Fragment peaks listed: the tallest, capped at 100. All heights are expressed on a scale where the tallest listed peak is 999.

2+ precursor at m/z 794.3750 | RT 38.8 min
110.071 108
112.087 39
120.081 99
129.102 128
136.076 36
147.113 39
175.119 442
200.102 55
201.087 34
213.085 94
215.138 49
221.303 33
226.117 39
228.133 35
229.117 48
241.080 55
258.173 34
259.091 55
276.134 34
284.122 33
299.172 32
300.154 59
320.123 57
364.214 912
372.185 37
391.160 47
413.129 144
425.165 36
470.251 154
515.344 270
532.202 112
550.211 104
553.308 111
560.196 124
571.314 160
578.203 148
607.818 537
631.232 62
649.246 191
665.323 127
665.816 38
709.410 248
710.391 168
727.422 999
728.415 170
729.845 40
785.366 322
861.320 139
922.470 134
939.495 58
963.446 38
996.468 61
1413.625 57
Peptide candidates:
  EEDGFAPDPDAIRR, 99%
Mods: none; Formula: C67H102N20O25; Calculated mass: 1586.7325 Da; Mass error: +1.9 ppm; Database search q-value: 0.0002; Source protein: Aminotransferase (MXAN_3386, Q1D6Z0)
Ions assigned:
m/z 112.087: imm R-17
m/z 120.081: imm F
m/z 175.119: y1
m/z 213.085: internal PD
m/z 241.080: b2-18
m/z 259.091: b2
m/z 276.134: internal GFA
m/z 284.122: internal APD
m/z 300.154: internal DAI
m/z 320.123: internal DGF
m/z 391.160: internal DGFA
m/z 413.129: b4-18
m/z 425.165: internal PDPD
m/z 470.251: y8^2
m/z 515.344: y4
m/z 550.211: a5
m/z 553.308: internal PDAIR
m/z 560.196: b5-18
m/z 578.203: b5
m/z 607.818: y11^2
m/z 631.232: b6-18
m/z 649.246: b6
m/z 665.323: y12^2
m/z 709.410: y6-18
m/z 710.391: y6-17
m/z 727.422: y6
m/z 729.845: y13^2
m/z 785.366: parent-18^2
m/z 861.320: b8
m/z 922.470: y8-17
m/z 939.495: y8
m/z 1413.625: b13

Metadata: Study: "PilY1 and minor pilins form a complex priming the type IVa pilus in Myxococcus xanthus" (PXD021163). The sample comes from Myxococcus xanthus DK 1622. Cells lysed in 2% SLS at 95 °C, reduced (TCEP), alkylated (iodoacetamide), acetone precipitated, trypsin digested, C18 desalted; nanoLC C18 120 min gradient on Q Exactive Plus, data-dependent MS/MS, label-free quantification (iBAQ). Experimental condition: strain: DK1622 derivative. Protein cleavage by trypsin.